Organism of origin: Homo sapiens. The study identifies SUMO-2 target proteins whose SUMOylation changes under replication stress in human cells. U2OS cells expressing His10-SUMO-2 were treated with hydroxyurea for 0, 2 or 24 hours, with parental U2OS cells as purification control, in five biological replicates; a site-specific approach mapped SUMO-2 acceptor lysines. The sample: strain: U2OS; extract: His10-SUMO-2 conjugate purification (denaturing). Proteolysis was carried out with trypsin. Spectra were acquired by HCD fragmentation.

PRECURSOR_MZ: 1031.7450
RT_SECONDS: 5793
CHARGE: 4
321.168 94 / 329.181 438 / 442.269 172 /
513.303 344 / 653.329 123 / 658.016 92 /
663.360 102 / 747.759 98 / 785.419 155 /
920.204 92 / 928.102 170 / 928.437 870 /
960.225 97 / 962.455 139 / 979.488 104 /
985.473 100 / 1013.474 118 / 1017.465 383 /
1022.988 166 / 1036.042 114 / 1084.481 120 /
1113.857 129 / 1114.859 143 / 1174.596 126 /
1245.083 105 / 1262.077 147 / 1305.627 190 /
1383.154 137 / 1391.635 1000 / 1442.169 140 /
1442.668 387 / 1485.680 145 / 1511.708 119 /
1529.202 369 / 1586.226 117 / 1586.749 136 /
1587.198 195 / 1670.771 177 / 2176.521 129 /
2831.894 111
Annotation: 329.181 b(3), 442.269 b(4), 513.303 b(5), 785.419 b(8), 928.102 y(23)³⁺, 928.437 y(23)³⁺ iso1, 1017.465 y(17)²⁺, 1391.635 y(23)²⁺, 1442.169 y(24)²⁺, 1442.668 y(24)²⁺ iso1, 1485.680 y(25)²⁺, 1529.202 y(26)²⁺
Interpretation: SLQLASANPAISSTPYQC(cam)TVC(cam)QSEYNNLHGLLTHYGK at M+1, 80%